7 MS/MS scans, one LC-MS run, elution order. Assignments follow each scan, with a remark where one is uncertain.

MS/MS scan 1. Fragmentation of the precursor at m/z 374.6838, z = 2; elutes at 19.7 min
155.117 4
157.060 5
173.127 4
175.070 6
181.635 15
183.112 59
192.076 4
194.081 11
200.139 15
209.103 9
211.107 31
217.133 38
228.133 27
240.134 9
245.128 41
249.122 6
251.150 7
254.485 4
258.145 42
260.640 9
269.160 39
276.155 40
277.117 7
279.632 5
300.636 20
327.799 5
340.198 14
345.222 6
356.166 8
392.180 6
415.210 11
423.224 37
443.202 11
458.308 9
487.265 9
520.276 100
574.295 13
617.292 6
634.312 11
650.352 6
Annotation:
mz,ion
269.160,y2
340.198,y3
574.295,y5
487.265,y4
251.150,y2-H2O
175.070,b2
157.060,b2-H2O
Candidates, best first:
- SSSFAHL (0.75)

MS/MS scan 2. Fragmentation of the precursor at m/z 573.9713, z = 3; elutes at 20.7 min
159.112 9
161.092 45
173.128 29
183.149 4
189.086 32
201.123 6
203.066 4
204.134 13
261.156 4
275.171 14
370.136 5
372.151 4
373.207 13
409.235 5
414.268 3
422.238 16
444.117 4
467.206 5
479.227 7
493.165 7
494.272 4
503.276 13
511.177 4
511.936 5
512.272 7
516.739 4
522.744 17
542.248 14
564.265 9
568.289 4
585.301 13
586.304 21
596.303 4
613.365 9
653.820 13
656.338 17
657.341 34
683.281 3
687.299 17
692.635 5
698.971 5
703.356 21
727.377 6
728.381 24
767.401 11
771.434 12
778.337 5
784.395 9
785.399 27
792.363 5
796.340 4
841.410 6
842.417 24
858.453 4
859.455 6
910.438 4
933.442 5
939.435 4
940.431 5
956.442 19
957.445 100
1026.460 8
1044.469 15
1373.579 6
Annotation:
mz,ion
703.356,y13²⁺
653.820,y12²⁺
503.276,y9²⁺
771.434,y7
767.401,y14²⁺
613.365,y5
159.112,a2
512.272,b5-NH3
511.936,y14³⁺
494.272,y9-H2O²⁺
568.289,precursor-NH3³⁺
596.303,y11²⁺
414.268,b4
Candidates, best first:
- SVKVN[Deamidated]GEPHGTPEIVR (0.90)
Modified residues: deamidation on N5 | Molecular formula: C74H122N22O25 | Explained intensity: 15%

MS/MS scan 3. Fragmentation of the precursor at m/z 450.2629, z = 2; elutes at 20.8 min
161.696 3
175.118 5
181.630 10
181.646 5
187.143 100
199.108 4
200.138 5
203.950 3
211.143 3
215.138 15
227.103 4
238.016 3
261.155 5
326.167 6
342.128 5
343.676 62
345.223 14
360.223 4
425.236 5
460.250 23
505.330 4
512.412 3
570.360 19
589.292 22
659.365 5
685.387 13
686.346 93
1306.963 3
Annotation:
mz,ion
187.143,a2
570.360,y5
215.138,b2
685.387,y6
326.167,internal LDP
261.155,y2
425.236,internal DPIV
360.223,y3
Candidates, best first:
- TLDPIVNK (0.98)
Modified residues: none | Molecular formula: C40H70N10O13 | Explained intensity: 37%

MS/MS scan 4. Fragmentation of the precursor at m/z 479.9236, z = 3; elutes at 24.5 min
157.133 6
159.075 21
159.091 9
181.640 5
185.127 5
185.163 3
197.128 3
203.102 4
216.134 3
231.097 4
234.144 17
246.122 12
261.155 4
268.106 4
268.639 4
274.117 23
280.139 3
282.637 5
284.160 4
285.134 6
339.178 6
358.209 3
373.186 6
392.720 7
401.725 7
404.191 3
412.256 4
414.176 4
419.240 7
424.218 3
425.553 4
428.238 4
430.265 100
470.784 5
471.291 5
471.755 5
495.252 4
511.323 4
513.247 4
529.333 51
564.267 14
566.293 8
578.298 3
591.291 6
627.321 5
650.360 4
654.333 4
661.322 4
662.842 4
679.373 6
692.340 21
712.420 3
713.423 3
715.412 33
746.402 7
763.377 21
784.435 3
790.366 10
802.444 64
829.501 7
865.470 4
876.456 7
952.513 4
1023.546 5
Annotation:
mz,ion
566.293,y5
157.133,a2
679.373,y6
1023.546,y9
627.321,y11²⁺
185.127,b2
261.155,y2
952.513,y8
865.470,y7
662.842,y12²⁺
495.252,y4
654.333,y12-NH3²⁺
424.218,y3
Candidates, best first:
- IATEASK[Carboxymethyl]LAAYNK (0.40)

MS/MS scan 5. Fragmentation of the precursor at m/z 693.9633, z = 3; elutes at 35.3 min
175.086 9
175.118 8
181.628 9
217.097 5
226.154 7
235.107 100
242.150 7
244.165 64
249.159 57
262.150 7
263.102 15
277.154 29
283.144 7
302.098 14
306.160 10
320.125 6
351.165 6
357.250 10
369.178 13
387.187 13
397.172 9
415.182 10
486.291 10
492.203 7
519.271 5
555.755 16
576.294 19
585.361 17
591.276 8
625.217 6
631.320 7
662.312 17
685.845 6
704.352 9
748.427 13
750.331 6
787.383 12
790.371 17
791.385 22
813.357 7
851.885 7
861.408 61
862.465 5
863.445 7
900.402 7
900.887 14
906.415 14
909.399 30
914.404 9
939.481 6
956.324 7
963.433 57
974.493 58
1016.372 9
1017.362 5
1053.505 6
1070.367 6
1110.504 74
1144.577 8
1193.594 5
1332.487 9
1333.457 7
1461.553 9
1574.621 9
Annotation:
mz,ion
235.107,a2
244.165,y2
909.399,y15²⁺
585.361,y5
263.102,b2
900.887,y15-NH3²⁺
748.427,y6
357.250,y3
486.291,y4
1332.487,b11
851.885,y14²⁺
226.154,y2-H2O
900.402,y15-H2O²⁺
1017.362,b8
862.465,y7
Candidates, best first:
- DFDEN[Deamidated]HEESNNYVEIPK (0.35)
- DFDENHEESN[Deamidated]NYVEIPK (0.35)
- DFDENHEESNN[Deamidated]YVEIPK (0.25)
The site of the modification is ambiguous.

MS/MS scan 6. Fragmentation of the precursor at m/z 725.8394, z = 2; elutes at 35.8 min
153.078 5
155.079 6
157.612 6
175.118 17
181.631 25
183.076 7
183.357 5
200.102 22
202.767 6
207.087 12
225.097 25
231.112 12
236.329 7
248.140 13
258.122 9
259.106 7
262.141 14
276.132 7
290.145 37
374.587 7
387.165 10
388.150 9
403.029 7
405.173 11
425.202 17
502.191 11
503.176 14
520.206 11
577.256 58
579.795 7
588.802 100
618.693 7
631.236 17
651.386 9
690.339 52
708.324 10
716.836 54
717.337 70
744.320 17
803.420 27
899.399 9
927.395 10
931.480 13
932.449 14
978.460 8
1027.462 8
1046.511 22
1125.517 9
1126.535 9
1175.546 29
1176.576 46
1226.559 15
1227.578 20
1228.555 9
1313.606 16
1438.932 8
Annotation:
mz,ion
717.337,precursor-NH3²⁺
577.256,y5
716.836,precursor-H2O²⁺
690.339,y6
290.145,y2
1175.546,y10
803.420,y7
1046.511,b9
631.236,b5-NH3
744.320,b6-NH3
175.118,y1
503.176,b4-NH3
248.140,a2
931.480,y8
502.191,b4-H2O
405.173,b3
520.206,b4
387.165,b3-H2O
258.122,b2-H2O
388.150,b3-NH3
259.106,b2-NH3
276.132,b2
Candidates, best first:
- QFEDQLITADDR (0.99)
Modified residues: none | Molecular formula: C61H95N17O24 | Explained intensity: 51%

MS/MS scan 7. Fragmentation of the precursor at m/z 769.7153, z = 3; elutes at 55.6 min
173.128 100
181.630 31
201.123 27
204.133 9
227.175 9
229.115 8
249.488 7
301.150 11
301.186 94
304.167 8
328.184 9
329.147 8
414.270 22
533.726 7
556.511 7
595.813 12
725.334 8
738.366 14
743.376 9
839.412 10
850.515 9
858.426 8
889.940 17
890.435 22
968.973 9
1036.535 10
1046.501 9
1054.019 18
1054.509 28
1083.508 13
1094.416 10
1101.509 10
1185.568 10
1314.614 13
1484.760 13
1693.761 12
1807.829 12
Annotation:
mz,ion
173.128,a2
301.186,y3
201.123,b2
414.270,y4
890.435,y15²⁺ M+1
1054.019,y19²⁺
889.940,y15²⁺
1484.760,y13
227.175,internal IL
204.133,y2
850.515,y8
304.167,internal GVF
329.147,internal VN[Deamidated]GG
Candidates, best first:
- TVN[Deamidated]GGVFM[Oxidation]NDEYLSHVILPGK (0.80)
- TVNGGVFM[Oxidation]N[Deamidated]DEYLSHVILPGK (0.10)
The site of the modification is ambiguous.

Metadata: organism=Saccharomyces cerevisiae. Conditions of this sample: strain: BY4741; material: isolated vacuoles; genotype: vps35 deletion; time: stationary phase. The peptides result from digestion with trypsin. Measured on Orbitrap Eclipse (HCD).